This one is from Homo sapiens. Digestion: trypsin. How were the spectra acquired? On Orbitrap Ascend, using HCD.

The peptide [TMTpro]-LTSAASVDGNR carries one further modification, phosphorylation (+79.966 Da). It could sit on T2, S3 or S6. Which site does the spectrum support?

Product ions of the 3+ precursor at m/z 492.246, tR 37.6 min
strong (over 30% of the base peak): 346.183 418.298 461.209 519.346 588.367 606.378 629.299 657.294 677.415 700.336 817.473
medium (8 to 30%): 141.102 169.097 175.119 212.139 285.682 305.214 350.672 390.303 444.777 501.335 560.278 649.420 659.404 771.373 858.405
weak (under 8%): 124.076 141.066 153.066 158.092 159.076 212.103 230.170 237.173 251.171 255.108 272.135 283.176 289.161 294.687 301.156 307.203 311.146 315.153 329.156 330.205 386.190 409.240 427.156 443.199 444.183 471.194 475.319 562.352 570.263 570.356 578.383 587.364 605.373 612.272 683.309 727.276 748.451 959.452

S6, not S3, is consistent with b(3) at 606.378, b(4) at 677.415 and b(5) at 748.451. Supporting ion data: b(2) at 519.346, b(3) at 606.378 and b(4) at 677.415. Fit: S6, not T2. S6 is the modified position, so the peptide reads [TMTpro]-LTSAAS[Phospho]VDGNR.

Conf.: very strong, 99%
What each peak is: 175.12 -> y(1) | 289.16 -> y(2) | 346.18 -> y(3) | 461.21 -> y(4) | 560.28 -> y(5) | 727.28 -> y(6) | 418.30 -> b(1) | 519.35 -> b(2) | 606.38 -> b(3) | 677.42 -> b(4) | 748.45 -> b(5) | 158.09 -> y(1)-NH3 | 272.14 -> y(2)-NH3 | 329.16 -> y(3)-NH3 | 443.20 -> y(4)-H2O | 444.18 -> y(4)-NH3 | 629.30 -> y(6)-H3PO4 | 315.15 -> y(6)-H3PO4²⁺ | 700.34 -> y(7)-H3PO4 | 350.67 -> y(7)-H3PO4²⁺ | 771.37 -> y(8)-H3PO4 | 386.19 -> y(8)-H3PO4²⁺ | 858.41 -> y(9)-H3PO4 | 959.45 -> y(10)-H3PO4 | 501.34 -> b(2)-H2O | 588.37 -> b(3)-H2O | 659.40 -> b(4)-H2O | 817.47 -> b(6)-H3PO4 | 390.30 -> a(1) | 578.38 -> a(3) | 649.42 -> a(4) | 141.07 -> internal SA-H2O | 159.08 -> internal SA | 305.21 -> tag ion